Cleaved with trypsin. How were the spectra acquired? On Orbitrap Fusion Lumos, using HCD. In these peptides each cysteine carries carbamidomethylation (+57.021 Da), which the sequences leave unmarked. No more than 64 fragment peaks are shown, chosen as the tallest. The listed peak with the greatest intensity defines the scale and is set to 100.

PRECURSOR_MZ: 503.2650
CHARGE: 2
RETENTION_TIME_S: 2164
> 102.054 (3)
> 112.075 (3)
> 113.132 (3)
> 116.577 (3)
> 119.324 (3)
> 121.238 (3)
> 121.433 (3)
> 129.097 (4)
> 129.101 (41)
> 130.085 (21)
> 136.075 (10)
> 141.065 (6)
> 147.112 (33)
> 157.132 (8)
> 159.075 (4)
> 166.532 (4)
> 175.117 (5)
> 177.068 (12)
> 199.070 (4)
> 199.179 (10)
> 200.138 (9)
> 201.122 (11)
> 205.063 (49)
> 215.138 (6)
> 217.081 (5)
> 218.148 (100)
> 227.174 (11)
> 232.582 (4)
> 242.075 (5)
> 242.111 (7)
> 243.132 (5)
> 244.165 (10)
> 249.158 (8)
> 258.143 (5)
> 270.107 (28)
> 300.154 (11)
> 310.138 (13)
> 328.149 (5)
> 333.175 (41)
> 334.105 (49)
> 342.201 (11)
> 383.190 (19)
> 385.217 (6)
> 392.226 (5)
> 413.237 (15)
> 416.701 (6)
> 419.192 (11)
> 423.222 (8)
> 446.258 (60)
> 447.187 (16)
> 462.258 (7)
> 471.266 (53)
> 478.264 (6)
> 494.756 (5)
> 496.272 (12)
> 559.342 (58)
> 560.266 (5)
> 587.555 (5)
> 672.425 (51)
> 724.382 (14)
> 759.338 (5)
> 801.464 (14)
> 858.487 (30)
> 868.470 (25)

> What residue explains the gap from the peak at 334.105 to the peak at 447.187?
Gap: 113.082 | Match: leucine or isoleucine (L/I) | Residue mass: 113.084

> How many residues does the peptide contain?
It has 9 residues.

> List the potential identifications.
M(+15.99)GEIIIDAK
Confidence: 99%

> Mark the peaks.
102.054 [immonium E] | 129.101 [y1-H2O+] | 130.085 [y1-NH3+] | 141.065 [b2-CH4SO+] | 147.112 [y1+] | 177.068 [a2+] | 199.179 [internal II-CO] | 200.138 [y2-H2O+] | 201.122 [y2-NH3+] | 205.063 [b2+] | 215.138 [internal EI-CO] | 218.148 [y2+] | 227.174 [internal II] | 243.132 [internal EI] | 270.107 [b3-CH4SO+] | 300.154 [internal GEI] | 333.175 [y3+] | 334.105 [b3+] | 342.201 [internal IID] | 383.190 [b4-CH4SO+] | 413.237 [internal GEII] | 419.192 [a4+] | 446.258 [y4+] | 447.187 [b4+] | 471.266 [precursor-CH4SO++] | 494.756 [precursor-NH3++] | 496.272 [b5-CH4SO+] | 559.342 [y5+] | 560.266 [b5+] | 672.425 [y6+] | 724.382 [b7-CH4SO+] | 801.464 [y7+] | 858.487 [y8+]

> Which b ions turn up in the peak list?
b2, b3, b4 and b5.

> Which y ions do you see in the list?
y1, y2, y3, y4, y5, y6, y7 and y8.